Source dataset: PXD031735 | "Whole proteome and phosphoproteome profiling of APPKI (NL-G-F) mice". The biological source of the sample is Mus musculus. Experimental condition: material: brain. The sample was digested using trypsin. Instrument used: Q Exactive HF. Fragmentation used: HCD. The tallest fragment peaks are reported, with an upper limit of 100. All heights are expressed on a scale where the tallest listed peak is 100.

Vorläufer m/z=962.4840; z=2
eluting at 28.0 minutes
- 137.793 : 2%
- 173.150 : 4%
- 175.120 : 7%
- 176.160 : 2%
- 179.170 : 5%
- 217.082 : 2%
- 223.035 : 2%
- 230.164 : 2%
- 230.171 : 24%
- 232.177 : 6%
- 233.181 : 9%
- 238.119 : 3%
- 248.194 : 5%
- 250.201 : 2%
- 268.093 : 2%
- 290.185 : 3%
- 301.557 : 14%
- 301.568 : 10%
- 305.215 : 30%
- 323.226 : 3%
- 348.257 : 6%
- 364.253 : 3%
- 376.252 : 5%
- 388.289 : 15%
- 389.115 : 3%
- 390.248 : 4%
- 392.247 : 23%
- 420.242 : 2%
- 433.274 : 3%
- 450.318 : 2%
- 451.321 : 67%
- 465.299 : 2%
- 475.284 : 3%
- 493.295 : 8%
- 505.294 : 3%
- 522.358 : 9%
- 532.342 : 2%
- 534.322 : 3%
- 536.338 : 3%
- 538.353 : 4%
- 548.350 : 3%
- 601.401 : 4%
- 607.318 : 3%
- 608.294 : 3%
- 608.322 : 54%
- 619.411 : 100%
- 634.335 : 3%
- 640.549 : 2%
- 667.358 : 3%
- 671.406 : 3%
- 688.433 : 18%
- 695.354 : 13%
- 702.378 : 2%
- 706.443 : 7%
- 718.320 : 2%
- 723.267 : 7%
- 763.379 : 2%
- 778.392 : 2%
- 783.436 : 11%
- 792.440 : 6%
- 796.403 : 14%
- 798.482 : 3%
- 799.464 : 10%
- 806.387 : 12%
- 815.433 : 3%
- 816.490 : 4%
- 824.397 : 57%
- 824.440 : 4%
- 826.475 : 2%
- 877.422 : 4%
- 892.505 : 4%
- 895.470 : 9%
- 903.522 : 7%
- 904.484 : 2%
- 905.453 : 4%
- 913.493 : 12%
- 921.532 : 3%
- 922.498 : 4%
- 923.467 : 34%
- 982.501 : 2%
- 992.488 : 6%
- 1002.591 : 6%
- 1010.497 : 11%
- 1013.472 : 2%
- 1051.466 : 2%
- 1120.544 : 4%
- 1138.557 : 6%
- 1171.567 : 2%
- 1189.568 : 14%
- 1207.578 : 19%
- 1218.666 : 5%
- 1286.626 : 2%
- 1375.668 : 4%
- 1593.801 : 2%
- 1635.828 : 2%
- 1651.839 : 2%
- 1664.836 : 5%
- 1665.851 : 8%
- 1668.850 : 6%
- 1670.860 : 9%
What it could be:
1. [TMTpro]-STDSEVSQS[Phospho]PAK[TMTpro] (prob. 99%)
Modified residues: a TMTpro tag on the N-terminus, phosphorylation on S9 and a TMTpro tag on K12; Theoretical neutral mass: 1922.9483 Da; Matched intensity: 64%; Backbone bonds with an ion: 11 of 11; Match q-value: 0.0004; Protein match: CCR4-NOT transcription complex subunit 3 (Cnot3, Q8K0V4); Taxon: Mus musculus
What each peak is:
- 619.411: y3
- 451.321: y1
- 824.397: b5
- 608.322: b3
- 923.467: b6
- 305.215: tag ion
- 392.247: b1
- 1207.578: b9-H3PO4
- 688.433: y4-H3PO4
- 796.403: a5
- 695.354: b4
- 913.493: precursor-H3PO4^2
- 806.387: b5-H2O
- 1010.497: b7
- 522.358: y2
- 895.470: a6
- 493.295: b2
- 903.522: y6-H3PO4
- 1002.591: y7-H3PO4
- 992.488: b7-H2O
- 1138.557: b8
- 1218.666: y9-H3PO4
- 905.453: b6-H2O
- 601.401: y3-H2O
- 816.490: y5-H3PO4
- 1120.544: b8-H2O
- 1375.668: b11-H3PO4
- 667.358: a4
- 364.253: a1
- 475.284: b2-H2O
- 465.299: a2
- 982.501: a7
- 217.082: internal-TD